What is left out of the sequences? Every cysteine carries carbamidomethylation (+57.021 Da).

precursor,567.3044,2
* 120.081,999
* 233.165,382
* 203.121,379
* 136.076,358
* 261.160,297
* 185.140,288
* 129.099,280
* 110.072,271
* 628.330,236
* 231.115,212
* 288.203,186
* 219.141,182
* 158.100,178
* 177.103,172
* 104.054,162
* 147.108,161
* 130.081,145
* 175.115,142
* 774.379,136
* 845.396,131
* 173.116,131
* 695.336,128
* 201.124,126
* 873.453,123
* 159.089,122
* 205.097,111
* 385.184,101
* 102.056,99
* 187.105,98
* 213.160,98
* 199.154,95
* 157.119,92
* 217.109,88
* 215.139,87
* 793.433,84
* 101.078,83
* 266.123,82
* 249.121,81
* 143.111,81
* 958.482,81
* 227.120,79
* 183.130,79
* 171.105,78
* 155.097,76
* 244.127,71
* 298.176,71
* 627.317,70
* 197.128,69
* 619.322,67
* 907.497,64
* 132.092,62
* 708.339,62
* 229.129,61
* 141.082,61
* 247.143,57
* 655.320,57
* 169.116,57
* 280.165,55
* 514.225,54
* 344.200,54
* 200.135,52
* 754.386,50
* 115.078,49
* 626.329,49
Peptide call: IFVFLEHQT 80%
Measured neutral mass: 1132.594 Da
Peak assignments: y1-H2O 102.056; immonium H 110.072; immonium F 120.081; a2 233.165; b2 261.160; y3 385.184; y4 514.225; y5 627.317; y6 774.379; y7 873.453

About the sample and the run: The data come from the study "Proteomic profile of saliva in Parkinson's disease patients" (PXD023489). Organism: Homo sapiens. Experimental condition: material: saliva. The protein sample was treated with trypsin for digestion. Which instrument? Q Exactive.